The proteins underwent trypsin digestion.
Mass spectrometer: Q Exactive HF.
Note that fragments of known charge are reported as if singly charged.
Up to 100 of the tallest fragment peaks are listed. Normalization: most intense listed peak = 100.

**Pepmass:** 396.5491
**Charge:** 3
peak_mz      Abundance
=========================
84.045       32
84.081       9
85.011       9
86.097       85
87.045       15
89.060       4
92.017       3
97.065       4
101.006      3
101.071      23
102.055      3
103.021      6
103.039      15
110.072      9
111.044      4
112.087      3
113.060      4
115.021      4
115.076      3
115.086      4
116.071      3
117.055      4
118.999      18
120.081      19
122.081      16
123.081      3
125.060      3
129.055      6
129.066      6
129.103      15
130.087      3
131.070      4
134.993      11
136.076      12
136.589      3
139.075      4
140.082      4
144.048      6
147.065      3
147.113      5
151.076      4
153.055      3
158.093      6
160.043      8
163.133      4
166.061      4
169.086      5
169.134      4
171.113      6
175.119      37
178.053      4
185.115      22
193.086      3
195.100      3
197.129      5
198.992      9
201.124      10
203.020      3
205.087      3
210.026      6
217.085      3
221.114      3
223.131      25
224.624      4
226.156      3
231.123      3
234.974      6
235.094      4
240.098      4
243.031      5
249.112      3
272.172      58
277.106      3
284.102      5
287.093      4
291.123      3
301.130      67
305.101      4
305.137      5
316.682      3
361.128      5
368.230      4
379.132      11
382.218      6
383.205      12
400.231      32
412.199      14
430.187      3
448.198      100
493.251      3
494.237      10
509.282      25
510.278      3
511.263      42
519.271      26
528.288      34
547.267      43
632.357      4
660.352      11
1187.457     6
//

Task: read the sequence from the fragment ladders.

The precursor at m/z 396.5491 with charge 3+ has a neutral mass of 1186.625 Da.

y ladder as read from the C-terminus, with water plus a proton (19.018) as the base:
y1 175.119: +156.101 = R
y2 272.172: +97.053 = P
y3 400.231: +128.059 = Q
y4 528.288: +128.057 = Q
Difference between MH+ and the last y ion: 659.34 = a gap (residues unknown)

The b-ion series, read from the N-terminus, with a start of 1.007 (one proton):
b2 301.130: +300.123 = a gap that could be H + Y, or N + W
b3 448.198: +147.068 = F
b4 547.267: +99.069 = V
b5 660.352: +113.085 = L/I

Partial sequence: <300.123>FVLQQPR. L stands for leucine or isoleucine, which have the same mass.

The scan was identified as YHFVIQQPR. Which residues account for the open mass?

YH weighs 300.122, for the gap of 300.123.
The whole peptide comes to 1186.625 Da, against 1186.625 measured.

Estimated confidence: 0.99
Assigned peaks:
448.198	b3
86.097	Imm-L/I
301.130	b2
272.172	y2
547.267	b4
511.263	y4-NH3
175.119	y1
528.288	y4
400.231	y3
84.045	Imm-Q-NH3
519.271	a4
101.071	Imm-Q
120.081	Imm-F
383.205	y3-NH3
136.076	Imm-Y
660.352	b5
110.072	Imm-H
158.093	y1-NH3
382.218	y3-H2O
632.357	a5
510.278	y4-H2O
430.187	b3-H2O
136.589	y2++
112.087	Imm-R-NH3